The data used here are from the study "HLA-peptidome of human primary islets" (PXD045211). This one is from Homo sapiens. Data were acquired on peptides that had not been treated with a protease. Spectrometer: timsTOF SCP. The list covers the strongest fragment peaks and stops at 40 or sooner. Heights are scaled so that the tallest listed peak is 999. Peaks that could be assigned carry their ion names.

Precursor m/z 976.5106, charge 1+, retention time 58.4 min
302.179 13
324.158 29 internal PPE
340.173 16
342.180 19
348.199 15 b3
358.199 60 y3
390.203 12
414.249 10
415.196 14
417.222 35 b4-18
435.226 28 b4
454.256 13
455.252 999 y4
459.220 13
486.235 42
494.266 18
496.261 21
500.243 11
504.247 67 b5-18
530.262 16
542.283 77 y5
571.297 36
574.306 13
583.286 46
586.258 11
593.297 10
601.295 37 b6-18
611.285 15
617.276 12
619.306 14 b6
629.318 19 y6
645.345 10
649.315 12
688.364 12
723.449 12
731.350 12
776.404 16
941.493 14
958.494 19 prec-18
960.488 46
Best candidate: SLFSSPPEI
Probability: 99%
PTMs: none; Formula: C45H69N9O15; Bonds covered: 4 of 8; Protein match: Syntaxin-binding protein 4 (STXBP4, Q6ZWJ1); Observed mass: 975.503 Da